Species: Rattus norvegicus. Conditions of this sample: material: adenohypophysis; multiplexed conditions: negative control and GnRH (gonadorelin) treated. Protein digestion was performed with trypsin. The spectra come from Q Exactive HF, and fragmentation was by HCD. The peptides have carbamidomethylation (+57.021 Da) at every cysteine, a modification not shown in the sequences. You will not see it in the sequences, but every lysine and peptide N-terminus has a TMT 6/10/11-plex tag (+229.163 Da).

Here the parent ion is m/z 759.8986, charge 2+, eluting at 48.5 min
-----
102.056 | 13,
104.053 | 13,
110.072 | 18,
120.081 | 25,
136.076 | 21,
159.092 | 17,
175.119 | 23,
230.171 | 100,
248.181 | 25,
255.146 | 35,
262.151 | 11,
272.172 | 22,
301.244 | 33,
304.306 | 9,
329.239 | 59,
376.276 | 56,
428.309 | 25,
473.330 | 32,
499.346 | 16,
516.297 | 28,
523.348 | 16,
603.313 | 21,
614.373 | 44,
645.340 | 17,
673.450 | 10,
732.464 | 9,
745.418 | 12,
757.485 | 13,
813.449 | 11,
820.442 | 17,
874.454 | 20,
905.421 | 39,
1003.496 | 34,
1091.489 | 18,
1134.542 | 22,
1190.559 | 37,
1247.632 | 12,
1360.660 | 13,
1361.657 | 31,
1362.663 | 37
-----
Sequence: VVADMEEMLPR
Est. probability: 99%
Runners-up: none
Molecular formula: C62[13C]4H112N15[15N]O20S2
Monoisotopic mass: 1517.7785 Da
Mass error: +2.7 ppm
Explained intensity: 61%
Cleavages seen: 10 of 10
Species: Rattus norvegicus
Stretches of unproven order: none
What each peak is: {"y1": 175.119, "y2": 272.172, "y4": 516.297, "y5": 645.340, "y7": 905.421, "y9": 1091.489, "y10": 1190.559, "b1": 329.239, "b2": 428.309, "b3": 499.346, "b4": 614.373, "b5": 745.418, "b6": 874.454, "b7": 1003.496, "b8": 1134.542, "b9": 1247.632, "y2-NH3": 255.146, "a1": 301.244, "E immonium": 102.056, "M immonium": 104.053, "tag ion": 230.171}